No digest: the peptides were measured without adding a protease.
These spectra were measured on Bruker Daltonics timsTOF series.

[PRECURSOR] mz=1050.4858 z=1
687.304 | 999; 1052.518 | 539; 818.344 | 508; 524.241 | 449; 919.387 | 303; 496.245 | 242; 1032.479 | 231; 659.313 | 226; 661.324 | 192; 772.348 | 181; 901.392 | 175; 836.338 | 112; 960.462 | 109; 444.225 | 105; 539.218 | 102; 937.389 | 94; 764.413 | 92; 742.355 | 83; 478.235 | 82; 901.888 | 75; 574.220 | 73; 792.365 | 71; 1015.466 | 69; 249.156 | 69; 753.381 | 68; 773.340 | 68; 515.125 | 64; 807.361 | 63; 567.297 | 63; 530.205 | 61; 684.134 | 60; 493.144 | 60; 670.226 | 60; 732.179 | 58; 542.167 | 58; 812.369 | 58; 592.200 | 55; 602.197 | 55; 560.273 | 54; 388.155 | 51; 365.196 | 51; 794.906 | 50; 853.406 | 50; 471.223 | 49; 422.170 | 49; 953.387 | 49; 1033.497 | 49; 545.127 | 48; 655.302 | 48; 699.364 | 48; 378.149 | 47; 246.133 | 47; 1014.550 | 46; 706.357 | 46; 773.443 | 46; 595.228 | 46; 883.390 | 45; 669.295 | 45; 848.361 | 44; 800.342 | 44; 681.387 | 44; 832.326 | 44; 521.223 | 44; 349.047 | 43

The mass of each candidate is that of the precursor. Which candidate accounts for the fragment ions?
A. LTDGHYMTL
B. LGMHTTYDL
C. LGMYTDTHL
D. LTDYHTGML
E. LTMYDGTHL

A - LTDGHYMTL.

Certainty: high
Peak annotations: a5 496.25, b5 524.24, a6 659.31, b6-H2O 669.30, b6 687.30, b7-H2O 800.34, b7 818.34, y7 836.34, b8-H2O 901.39, b8 919.39, y8 937.39, precursor-H2O 1032.48, precursor-H2O+i 1033.50